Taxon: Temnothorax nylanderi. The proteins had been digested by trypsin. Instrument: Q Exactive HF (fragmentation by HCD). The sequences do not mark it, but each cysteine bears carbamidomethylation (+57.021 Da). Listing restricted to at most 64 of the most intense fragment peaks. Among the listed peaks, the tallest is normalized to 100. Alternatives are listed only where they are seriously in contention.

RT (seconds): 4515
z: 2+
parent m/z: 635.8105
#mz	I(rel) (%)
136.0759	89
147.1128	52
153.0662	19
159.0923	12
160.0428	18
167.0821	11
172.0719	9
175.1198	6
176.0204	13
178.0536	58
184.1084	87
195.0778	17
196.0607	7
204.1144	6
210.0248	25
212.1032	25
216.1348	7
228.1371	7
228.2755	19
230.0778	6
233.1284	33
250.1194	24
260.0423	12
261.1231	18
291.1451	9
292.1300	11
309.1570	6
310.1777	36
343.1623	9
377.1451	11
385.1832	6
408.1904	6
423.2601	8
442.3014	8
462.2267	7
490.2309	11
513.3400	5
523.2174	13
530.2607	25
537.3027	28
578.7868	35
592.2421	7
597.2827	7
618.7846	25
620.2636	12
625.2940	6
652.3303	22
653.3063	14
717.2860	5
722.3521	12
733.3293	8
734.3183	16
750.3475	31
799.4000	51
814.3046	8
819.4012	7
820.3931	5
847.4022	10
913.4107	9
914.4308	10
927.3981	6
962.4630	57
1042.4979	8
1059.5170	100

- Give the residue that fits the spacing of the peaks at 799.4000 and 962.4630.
  They sit 163.0630 apart, and that matches tyrosine (Y) (residue mass 163.0633).

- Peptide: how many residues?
  Its length is 10 residues.

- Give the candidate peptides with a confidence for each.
  NPPYFDNLYK
Match confidence: 0.99

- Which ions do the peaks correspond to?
  m/z 136.0759: Y immonium
m/z 147.1128: y1
m/z 184.1084: a2
m/z 195.0778: b2-NH3
m/z 212.1032: b2
m/z 230.0778: internal DN
m/z 233.1284: internal PY-CO
m/z 261.1231: internal PY
m/z 291.1451: b3-H2O
m/z 292.1300: b3-NH3
m/z 309.1570: b3
m/z 310.1777: y2
m/z 343.1623: internal DNL
m/z 377.1451: internal FDN
m/z 408.1904: internal PYF
m/z 423.2601: y3
m/z 490.2309: internal FDNL
m/z 523.2174: internal PYFD
m/z 530.2607: y8++
m/z 537.3027: y4
m/z 578.7868: y9++
m/z 652.3303: y5
m/z 717.2860: b6-NH3
m/z 734.3183: b6
m/z 750.3475: internal PYFDNL
m/z 799.4000: y6
m/z 962.4630: y7
m/z 1042.4979: y8-NH3
m/z 1059.5170: y8